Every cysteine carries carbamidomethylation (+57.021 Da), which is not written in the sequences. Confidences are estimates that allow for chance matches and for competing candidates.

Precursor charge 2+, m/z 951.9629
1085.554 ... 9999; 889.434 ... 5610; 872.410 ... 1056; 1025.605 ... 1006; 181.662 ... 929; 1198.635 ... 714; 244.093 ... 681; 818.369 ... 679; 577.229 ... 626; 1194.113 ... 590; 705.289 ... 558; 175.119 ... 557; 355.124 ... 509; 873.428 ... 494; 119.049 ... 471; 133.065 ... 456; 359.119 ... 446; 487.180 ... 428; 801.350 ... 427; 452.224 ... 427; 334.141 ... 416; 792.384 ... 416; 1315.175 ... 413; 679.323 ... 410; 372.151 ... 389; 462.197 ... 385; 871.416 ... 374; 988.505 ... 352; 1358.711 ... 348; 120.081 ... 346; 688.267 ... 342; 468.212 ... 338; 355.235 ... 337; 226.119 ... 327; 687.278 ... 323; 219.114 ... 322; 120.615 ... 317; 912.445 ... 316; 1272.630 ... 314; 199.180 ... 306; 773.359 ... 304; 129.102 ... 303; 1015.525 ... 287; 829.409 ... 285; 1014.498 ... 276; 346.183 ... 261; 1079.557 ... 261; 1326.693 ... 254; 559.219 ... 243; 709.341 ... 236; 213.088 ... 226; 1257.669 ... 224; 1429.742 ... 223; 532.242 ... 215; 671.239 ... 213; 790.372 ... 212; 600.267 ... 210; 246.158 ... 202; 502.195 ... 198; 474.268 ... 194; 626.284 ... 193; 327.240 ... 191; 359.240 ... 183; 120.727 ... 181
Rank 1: FADQDQIPVPPGWGGYR
Confidence: secure, 99%
Modifications: none; Theoretical neutral mass: 1901.9060 Da; Intensity explained: 67%; Cleavages seen: 11 of 16; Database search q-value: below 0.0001; Source protein: Pyridoxine 5'-phosphate oxidase (pdxH, P9WIJ1); Location: 176-192
Marked peaks: y1+ = 175.119, y4+ = 452.224, y7+ = 792.384, y8+ = 889.434, y9+ = 988.505, y10+ = 1085.554, y11+ = 1198.635, y12+ = 1326.693, b2+ = 219.114, b3+ = 334.141, b4+ = 462.197, b5+ = 577.229, b6+ = 705.289, b7+ = 818.369, b9+ = 1014.498, y8-NH3+ = 872.410, b5-H2O+ = 559.219, b6-H2O+ = 687.278, b6-NH3+ = 688.267, b7-NH3+ = 801.350, a7+ = 790.372, DQ internal = 244.093, DQD internal = 359.119, QDQ internal = 372.151, DQDQ internal = 487.180, imm(F) = 120.081

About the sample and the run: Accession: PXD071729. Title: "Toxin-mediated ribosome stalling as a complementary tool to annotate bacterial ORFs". The sample under study is from Mycobacterium tuberculosis H37Rv. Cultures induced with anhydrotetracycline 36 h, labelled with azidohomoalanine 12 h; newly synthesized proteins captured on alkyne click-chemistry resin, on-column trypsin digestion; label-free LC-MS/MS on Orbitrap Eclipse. Protease used: trypsin. The measurements were made on Orbitrap Eclipse.